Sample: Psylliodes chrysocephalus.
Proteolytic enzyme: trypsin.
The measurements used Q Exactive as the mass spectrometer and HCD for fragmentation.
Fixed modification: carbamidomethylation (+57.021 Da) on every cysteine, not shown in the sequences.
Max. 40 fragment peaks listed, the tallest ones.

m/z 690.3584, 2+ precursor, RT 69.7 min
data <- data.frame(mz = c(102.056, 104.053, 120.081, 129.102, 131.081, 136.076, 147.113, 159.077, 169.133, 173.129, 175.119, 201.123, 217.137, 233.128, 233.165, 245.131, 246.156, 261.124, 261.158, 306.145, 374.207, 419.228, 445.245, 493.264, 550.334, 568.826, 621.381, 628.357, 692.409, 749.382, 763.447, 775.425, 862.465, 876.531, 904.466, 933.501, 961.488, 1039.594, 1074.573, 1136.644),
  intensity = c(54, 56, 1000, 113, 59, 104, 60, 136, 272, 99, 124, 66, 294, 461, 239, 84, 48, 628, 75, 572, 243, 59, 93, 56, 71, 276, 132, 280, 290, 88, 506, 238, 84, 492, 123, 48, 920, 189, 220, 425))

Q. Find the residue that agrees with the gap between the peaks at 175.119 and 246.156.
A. The spacing of 71.037 matches alanine (A), whose residue mass is 71.037.

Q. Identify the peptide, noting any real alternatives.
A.
* SAFIGEFPWVAR: very strong, 99%

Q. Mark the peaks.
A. 175.119 [y1] | 246.156 [y2] | 628.357 [y5] | 775.425 [y6] | 904.466 [y7] | 961.488 [y8] | 1074.573 [y9] | 159.077 [b2] | 306.145 [b3] | 419.228 [b4] | 131.081 [a2] | 233.165 [internal FI-CO] | 261.158 [internal FI] | 102.056 [Imm-E] | 120.081 [Imm-F]

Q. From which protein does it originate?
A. Peptidase S1 domain-containing protein (PSYICH_LOCUS7612, A0A9P0GAG3), residues 64 to 75.

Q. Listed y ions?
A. y1, y2, y5, y6, y7, y8 and y9.

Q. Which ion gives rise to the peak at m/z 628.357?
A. The identity of the m/z 628.357 peak is y5: the last 5 residues (PWVAR), charge 1+.

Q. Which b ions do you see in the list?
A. b2, b3 and b4.